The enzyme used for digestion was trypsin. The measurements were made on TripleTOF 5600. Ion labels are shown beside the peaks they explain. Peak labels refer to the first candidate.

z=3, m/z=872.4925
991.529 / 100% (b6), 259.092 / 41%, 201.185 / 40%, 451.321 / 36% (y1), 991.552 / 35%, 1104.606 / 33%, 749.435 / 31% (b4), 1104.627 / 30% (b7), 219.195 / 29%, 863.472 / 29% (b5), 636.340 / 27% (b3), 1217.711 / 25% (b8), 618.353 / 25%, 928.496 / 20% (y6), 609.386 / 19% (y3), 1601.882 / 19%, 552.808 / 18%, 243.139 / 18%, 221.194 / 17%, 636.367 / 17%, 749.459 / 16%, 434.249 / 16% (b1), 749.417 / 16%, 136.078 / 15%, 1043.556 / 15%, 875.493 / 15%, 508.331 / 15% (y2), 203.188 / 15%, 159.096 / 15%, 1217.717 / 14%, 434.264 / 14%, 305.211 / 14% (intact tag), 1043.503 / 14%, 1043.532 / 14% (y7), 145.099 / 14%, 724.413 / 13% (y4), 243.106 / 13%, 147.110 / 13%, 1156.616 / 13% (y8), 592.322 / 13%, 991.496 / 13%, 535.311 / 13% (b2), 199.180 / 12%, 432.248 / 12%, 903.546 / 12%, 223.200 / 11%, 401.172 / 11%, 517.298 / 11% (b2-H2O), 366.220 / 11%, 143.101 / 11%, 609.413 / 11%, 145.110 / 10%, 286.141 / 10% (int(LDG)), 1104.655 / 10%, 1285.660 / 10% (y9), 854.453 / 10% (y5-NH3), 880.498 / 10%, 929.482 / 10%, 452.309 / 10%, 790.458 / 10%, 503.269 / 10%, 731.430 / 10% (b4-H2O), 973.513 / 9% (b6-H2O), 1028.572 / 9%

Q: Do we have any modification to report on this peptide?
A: Modified: yes (an iTRAQ 8-plex tag on the N-terminus and an iTRAQ 8-plex tag on K18).

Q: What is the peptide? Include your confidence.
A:
  (itraq8)-ETTLNQLLIELDGFDTGK(itraq8) (prob. 99%)

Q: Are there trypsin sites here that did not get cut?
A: No.